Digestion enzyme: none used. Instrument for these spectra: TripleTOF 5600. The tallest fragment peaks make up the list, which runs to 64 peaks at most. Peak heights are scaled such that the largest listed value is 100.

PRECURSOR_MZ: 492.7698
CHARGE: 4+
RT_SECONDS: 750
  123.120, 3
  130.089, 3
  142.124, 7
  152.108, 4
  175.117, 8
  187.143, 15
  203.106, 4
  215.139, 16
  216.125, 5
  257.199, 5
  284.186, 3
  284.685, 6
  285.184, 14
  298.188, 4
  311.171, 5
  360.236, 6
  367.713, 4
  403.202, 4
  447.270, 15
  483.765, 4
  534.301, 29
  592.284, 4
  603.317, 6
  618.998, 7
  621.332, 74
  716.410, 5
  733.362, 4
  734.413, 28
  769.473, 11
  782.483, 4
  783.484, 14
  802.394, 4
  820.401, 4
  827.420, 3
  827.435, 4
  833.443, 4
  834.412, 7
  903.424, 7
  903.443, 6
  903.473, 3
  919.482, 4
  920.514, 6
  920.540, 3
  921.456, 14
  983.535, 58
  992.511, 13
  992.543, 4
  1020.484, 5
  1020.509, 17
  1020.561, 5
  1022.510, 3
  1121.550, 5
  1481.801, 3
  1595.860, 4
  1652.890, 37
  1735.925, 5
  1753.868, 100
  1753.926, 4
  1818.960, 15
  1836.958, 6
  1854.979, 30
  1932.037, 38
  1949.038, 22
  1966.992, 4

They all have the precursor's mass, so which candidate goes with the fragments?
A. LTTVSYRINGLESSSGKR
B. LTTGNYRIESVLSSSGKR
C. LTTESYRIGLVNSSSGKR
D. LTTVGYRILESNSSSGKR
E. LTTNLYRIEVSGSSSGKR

Candidate B.

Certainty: near certain, 99%
Fragment annotation:
  152.108 y2(2+)
  175.117 y1
  187.143 a2
  215.139 b2
  311.171 y6(2+)
  360.236 y3
  367.713 y7(2+)
  447.270 y4
  534.301 y5
  603.317 y6-H2O
  618.998 y17(3+)
  621.332 y6
  716.410 y7-H2O
  734.413 y7
  903.473 y9-NH3
  919.482 b8
  920.514 y9
  1481.801 y13
  1595.860 y14
  1652.890 y15
  1735.925 y16-H2O
  1753.926 y16
  1836.958 y17-H2O
  1854.979 y17